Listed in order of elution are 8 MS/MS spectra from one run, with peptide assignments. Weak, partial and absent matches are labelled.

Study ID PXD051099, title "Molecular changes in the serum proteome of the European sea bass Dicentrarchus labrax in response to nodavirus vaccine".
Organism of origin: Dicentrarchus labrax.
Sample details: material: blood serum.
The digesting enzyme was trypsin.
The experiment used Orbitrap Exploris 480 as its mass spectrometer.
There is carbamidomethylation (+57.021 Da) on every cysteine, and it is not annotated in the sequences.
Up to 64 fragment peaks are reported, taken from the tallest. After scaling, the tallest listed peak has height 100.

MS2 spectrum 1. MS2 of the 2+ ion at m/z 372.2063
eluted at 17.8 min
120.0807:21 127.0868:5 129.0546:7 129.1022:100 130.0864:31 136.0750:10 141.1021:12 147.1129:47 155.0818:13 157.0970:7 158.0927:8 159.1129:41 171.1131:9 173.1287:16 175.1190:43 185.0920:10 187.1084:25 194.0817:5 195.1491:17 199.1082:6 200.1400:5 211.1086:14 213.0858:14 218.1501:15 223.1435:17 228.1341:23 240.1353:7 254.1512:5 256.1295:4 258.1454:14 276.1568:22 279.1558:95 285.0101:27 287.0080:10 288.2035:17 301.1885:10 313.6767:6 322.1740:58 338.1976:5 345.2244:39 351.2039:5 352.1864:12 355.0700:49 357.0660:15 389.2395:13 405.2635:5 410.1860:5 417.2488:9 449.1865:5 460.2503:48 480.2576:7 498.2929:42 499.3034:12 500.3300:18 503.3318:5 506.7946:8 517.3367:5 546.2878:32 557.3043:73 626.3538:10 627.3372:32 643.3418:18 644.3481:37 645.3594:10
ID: VSPDVAR
How sure: good, 85%
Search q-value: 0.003
Order not shown by the fragments: V1-S2, V5-A6
Peak labels:
175.1190,y1
345.2244,y3
460.2503,y4
557.3043,y5
279.1558,y5^2
187.1084,b2
158.0927,y1-NH3
159.1129,a2

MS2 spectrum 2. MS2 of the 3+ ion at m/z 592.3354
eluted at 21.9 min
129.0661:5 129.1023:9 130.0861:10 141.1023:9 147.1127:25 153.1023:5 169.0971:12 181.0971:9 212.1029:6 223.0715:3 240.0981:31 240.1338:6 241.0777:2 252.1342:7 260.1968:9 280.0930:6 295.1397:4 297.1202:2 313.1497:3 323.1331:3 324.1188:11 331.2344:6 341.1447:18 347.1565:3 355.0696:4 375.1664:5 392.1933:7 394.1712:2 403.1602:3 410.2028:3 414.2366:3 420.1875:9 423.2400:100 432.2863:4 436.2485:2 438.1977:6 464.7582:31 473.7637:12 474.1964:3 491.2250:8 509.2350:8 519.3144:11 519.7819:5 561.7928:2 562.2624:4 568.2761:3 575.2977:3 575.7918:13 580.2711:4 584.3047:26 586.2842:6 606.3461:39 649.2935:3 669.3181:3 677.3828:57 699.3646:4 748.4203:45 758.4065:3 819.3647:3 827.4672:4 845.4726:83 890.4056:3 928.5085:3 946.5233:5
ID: none found

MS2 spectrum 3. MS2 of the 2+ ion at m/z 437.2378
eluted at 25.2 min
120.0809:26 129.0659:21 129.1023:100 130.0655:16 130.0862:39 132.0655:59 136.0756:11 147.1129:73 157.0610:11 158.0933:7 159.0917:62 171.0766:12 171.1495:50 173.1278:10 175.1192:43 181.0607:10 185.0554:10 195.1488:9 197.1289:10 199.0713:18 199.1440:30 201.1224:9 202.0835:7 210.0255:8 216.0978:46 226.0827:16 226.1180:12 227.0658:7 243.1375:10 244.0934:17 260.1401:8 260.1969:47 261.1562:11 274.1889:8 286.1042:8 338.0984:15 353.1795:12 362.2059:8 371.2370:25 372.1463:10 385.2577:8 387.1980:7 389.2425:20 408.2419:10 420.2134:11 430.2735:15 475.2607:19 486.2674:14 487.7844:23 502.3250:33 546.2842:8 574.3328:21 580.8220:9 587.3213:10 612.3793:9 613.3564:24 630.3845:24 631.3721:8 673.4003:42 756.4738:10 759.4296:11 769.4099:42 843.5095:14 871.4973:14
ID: NEQIEIK
How sure: good, 95%
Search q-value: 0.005
Taxon: Dicentrarchus labrax
Order not shown by the fragments: none
Peak labels:
147.1129,y1
260.1969,y2
389.2425,y3
502.3250,y4
630.3845,y5
759.4296,y6
244.0934,b2
372.1463,b3
129.1023,y1-H2O
130.0862,y1-NH3
612.3793,y5-H2O
613.3564,y5-NH3
226.0827,b2-H2O
227.0658,b2-NH3
216.0978,a2

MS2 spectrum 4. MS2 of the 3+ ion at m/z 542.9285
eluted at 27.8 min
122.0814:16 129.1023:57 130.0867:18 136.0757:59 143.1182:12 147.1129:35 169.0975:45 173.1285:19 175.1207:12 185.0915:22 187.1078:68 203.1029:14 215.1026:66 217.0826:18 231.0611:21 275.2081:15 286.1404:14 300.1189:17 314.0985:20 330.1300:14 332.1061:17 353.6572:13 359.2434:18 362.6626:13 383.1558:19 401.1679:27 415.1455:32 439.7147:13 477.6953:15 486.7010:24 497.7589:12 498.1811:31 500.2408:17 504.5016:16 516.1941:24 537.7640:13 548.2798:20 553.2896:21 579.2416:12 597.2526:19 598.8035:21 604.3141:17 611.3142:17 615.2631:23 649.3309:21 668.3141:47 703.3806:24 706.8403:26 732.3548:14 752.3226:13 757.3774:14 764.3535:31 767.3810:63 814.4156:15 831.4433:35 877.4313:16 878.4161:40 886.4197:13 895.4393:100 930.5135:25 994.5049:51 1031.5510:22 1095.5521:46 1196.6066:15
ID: none found

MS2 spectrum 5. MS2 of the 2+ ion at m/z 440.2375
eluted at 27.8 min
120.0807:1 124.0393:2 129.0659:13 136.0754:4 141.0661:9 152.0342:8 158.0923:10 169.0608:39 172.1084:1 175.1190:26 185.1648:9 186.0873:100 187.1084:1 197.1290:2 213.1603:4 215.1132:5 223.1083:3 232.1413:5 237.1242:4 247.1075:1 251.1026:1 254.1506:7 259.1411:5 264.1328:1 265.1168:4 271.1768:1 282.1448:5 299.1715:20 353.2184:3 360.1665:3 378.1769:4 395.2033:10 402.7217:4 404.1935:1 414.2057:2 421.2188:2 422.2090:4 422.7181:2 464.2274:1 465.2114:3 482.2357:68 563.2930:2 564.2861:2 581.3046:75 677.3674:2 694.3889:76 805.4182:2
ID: GQLVSYGR
How sure: firm, 98%
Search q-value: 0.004
Taxon: Dicentrarchus labrax
Order not shown by the fragments: G1-Q2
Peak labels:
175.1190,y1
232.1413,y2
395.2033,y3
482.2357,y4
581.3046,y5
694.3889,y6
186.0873,b2
299.1715,b3
215.1132,y2-NH3
378.1769,y3-NH3
464.2274,y4-H2O
465.2114,y4-NH3
563.2930,y5-H2O
677.3674,y6-NH3
805.4182,y7-NH3
402.7217,y7-H2O^2
169.0608,b2-NH3
282.1448,b3-NH3
158.0923,a2
271.1768,a3
185.1648,int. LV-CO
187.1084,int. VS
213.1603,int. LV
223.1083,int. SY-CO
251.1026,int. SY
136.0754,imm(Y)

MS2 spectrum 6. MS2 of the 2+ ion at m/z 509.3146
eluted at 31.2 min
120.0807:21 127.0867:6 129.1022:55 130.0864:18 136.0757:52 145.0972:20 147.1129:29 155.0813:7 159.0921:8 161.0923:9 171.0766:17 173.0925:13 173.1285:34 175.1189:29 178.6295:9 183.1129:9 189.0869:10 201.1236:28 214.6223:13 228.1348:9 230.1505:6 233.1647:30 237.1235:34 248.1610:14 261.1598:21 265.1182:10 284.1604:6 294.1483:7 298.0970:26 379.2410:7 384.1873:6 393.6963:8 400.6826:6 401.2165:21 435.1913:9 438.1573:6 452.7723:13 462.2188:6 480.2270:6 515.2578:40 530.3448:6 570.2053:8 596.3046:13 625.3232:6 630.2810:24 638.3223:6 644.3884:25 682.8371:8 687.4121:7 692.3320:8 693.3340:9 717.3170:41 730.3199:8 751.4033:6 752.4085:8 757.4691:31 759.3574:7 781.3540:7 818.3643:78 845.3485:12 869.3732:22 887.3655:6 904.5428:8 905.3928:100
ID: no reliable match

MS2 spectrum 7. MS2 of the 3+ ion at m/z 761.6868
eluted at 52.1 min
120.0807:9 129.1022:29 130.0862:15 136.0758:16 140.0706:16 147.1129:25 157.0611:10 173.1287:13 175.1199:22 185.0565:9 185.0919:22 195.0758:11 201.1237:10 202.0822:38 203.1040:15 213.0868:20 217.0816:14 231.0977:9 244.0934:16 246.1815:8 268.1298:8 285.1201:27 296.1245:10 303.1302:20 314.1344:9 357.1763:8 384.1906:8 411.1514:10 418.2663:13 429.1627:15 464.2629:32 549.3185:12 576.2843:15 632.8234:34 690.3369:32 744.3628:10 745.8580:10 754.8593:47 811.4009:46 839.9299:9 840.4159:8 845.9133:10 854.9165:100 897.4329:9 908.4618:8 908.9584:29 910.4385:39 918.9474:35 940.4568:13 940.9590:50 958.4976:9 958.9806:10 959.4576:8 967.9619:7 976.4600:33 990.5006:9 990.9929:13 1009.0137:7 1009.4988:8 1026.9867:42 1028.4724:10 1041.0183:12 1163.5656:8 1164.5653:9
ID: not identified

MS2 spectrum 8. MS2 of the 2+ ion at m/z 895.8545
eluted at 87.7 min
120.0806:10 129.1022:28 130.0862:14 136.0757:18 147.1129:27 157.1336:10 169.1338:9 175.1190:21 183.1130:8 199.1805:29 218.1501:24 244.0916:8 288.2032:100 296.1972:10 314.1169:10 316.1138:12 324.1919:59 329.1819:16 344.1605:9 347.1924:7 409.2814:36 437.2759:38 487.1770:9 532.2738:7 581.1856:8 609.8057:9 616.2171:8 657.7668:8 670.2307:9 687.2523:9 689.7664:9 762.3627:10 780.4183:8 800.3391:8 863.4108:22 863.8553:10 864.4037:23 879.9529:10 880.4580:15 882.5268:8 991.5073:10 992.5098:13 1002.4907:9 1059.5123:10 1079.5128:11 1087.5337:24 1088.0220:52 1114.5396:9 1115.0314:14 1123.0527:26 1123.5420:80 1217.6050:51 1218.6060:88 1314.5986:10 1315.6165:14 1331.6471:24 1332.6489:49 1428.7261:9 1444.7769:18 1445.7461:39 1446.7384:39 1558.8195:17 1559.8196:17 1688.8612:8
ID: no peptide assigned